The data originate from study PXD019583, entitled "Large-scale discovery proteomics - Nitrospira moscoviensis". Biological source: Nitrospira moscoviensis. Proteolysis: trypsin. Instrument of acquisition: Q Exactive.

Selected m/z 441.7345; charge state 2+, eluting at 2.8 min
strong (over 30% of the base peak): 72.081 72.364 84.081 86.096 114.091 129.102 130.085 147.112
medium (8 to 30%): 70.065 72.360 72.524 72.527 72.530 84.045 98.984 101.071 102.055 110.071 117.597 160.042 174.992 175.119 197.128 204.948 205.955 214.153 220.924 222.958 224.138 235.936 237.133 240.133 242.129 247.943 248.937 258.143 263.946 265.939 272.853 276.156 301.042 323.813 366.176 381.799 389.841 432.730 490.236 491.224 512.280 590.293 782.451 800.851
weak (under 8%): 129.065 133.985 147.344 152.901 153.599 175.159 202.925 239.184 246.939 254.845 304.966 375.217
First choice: QLEHVEK
Conf.: probable, 95%
Molecular formula: C38H63N11O13
Theoretical neutral mass: 881.4607 Da
Explained intensity: 56%
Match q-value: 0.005
From protein: Uncharacterized protein (NITMOv2_3625, A0A0K2GHC7)
Neutral mass: 881.454 Da
Residues the ladder does not order: Q1-E3
What each peak is:
72.081	imm(V)
84.045	imm(E-18)
84.081	imm(K-17)
86.096	imm(L/I)
101.071	a1
102.055	imm(E)
110.071	imm(H)
129.102	y1-18
130.085	y1-17
147.112	y1
214.153	a2
224.138	b2-18
258.143	y2-18
276.156	y2
366.176	int EHV
375.217	y3
432.730	precursor-18(2+)
490.236	b4-18
491.224	b4-17
512.280	y4
590.293	b5-17